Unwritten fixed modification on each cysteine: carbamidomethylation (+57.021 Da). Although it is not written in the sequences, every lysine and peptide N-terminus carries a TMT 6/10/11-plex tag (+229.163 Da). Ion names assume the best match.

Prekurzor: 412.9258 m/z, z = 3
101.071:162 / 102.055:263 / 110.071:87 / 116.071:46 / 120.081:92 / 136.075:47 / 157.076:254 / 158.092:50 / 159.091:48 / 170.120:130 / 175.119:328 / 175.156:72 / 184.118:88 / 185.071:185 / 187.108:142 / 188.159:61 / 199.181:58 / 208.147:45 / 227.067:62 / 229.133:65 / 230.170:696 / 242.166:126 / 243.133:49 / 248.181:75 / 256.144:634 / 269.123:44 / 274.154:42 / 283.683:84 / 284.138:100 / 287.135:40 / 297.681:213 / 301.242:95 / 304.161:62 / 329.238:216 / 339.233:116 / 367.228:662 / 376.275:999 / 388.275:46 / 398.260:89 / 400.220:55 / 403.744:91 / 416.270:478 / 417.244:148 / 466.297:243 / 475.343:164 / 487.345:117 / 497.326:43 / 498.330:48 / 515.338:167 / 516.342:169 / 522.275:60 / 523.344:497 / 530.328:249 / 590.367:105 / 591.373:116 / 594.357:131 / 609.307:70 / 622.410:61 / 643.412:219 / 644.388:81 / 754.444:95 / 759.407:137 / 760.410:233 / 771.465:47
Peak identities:
mz,ion
175.119,y1
304.161,y2
417.244,y3
530.328,y4
643.412,y5
771.465,y6
367.228,b1
184.118,b1++
466.297,b2
594.357,b3
297.681,b3++
158.092,y1-NH3
287.135,y2-NH3
400.220,y3-NH3
754.444,y6-NH3
339.233,a1
101.071,imm Q
102.055,imm E
110.071,imm H
230.170,tag ion
Interpretation: HVQLILER
Conf.: 0.99
Runners-up: none
Chemical formula: C53[13C]4H98N15[15N]O14 | Error: +0.2 ppm | Share of listed intensity explained: 38% | Bond coverage: 7 of 7 | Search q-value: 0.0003 | Protein match: Dedicator of cytokinesis protein 2 (DOCK2B, A0A8V0XTR3) | Organism: Gallus gallus | Residues the ladder does not order: none

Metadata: organism=Gallus gallus. The sample: strain: specific-pathogen-free chicken; material: bursa of Fabricius; fraction: 8. Proteins were digested with trypsin. The peptide ions were fragmented by HCD; the mass spectrometer was Q Exactive Plus.